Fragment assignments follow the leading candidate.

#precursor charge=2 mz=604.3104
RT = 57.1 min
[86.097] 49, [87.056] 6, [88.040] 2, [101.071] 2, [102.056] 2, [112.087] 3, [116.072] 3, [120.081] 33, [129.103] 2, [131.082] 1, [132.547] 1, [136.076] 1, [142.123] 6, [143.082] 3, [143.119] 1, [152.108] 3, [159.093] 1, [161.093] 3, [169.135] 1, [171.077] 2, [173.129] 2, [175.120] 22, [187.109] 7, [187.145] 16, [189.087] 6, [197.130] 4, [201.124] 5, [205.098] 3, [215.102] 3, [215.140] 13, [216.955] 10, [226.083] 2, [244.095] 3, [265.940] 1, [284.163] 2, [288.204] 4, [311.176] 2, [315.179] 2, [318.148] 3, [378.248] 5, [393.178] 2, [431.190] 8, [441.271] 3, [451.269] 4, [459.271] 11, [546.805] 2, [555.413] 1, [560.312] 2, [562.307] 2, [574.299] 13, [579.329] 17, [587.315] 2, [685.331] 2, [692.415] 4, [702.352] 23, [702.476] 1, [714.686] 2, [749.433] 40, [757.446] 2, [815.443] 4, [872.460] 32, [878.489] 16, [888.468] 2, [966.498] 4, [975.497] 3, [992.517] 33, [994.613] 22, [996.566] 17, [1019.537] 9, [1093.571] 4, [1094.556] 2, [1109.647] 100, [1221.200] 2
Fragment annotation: {"y1": 175.12, "y2": 288.20, "y4": 459.27, "y5": 574.30, "y6": 702.35, "y7": 815.44, "y8": 872.46, "y9": 1019.54, "b2": 189.09, "b4": 393.18, "y6-NH3": 685.33, "b2-H2O": 171.08, "b3-H2O": 318.15, "a2": 161.09, "imm. L/I": 86.10, "imm. N": 87.06, "imm. D": 88.04, "imm. Q": 101.07, "imm. R-NH3": 112.09, "imm. F": 120.08}
Call: STFGLQDGNLR
Reliability: 99%
Formula: C51H82N16O18
Monoisotopic mass: 1206.5993 Da
Precursor mass error: +5.7 ppm
Explained intensity: 36%
Residues whose order the peaks leave open: S1-T2, G8-N9
Probable second peptide in the scan: LTNEGIQYLR, charge 2, m/z 603.83; its peaks: b2 215.14, y3 451.27, y4 579.33, y5 692.42, y6 749.43, y8 992.52, y9 1093.57

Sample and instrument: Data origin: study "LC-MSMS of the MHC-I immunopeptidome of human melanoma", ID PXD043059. organism=Homo sapiens. Experimental condition: extract: MHC class I immunoprecipitated peptides. Data were acquired on peptides that had not been treated with a protease. Tandem mass spectra were obtained on orbitrap.